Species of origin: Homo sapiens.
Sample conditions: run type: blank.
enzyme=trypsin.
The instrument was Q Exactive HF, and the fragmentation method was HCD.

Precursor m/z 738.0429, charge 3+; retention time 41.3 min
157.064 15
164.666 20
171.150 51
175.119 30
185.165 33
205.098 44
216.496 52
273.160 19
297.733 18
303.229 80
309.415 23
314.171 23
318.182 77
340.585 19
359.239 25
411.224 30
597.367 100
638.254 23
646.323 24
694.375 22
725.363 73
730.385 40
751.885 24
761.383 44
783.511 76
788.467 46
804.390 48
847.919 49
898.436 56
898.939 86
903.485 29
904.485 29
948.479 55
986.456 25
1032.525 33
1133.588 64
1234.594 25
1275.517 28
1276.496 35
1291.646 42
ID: FGIVTSSAGTGTTEDTEAKK(prop)R
Match probability: 0.80
Alternatives: FGIVTSSAGTGTTEDTEAK(prop)KR (0.10)
Positional isomers that this scan does not fully resolve.
Protein match: SAP domain-containing ribonucleoprotein (SARNP, P82979)
Residues: 181-201
Taxon: Homo sapiens
Observed mass: 2211.107 Da
Fragment annotation, taking the likeliest candidate: 175.12 (y1) | 205.10 (b2) | 318.18 (b3) | 359.24 (y2) | 646.32 (y11²⁺) | 725.36 (y13²⁺) | 751.89 (y14-H2O²⁺) | 788.47 (y6) | 804.39 (y15²⁺) | 847.92 (y16²⁺) | 898.44 (y17²⁺) | 898.94 (y17²⁺+i) | 903.49 (y7) | 904.49 (y7+i) | 1032.53 (y8) | 1133.59 (y9) | 1291.65 (y11)